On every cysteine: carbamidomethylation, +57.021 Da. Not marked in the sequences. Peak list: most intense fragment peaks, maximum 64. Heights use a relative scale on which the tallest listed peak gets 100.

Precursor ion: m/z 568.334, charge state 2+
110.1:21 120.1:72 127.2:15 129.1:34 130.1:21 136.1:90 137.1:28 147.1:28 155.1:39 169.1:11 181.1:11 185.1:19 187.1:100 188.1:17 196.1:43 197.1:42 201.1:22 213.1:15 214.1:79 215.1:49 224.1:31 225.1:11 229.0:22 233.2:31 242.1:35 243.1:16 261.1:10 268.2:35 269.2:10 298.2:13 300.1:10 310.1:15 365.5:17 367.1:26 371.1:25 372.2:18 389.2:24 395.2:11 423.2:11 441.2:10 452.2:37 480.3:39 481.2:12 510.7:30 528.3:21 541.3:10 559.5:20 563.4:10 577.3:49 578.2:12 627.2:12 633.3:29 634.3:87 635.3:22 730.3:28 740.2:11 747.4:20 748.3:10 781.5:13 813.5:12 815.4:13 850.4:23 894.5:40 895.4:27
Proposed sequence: QIFIGPPDIK[Label:13C(6)15N(2)] (confidence 0.99)
Calculated mass: 1134.6528 Da
From protein: Mitochondrial inner membrane m-AAA protease component AFG3L2 (AFG3L2, Q9Y4W6)
Order taken from the database: Q1-I2, P7-D8
Annotation:
  155.1 y1+
  268.2 y2+
  480.3 y4+
  577.3 y5+
  634.3 y6+
  747.4 y7+
  894.5 y8+
  242.1 b2+
  389.2 b3+
  730.3 y7-NH3+
  224.1 b2-H2O+
  371.1 b3-H2O+
  541.3 b5-H2O+
  850.4 b8-H2O+
  214.1 a2+
  559.5 parent-H2O++
  120.1 immonium F
  481.2 y4+ M+1
  578.2 y5+ M+1
  635.3 y6+ M+1
  748.3 y7+ M+1
  895.4 y8+ M+1

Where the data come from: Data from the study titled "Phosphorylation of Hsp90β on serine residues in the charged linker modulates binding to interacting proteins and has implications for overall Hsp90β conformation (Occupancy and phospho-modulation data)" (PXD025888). Species: Homo sapiens. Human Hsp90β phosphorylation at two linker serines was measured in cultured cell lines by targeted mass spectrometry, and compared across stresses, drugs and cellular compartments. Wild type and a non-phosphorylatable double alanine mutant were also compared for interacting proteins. What were the spectra measured on? Orbitrap Fusion. Fragment masses are of low resolution, good to about 0.5 m/z.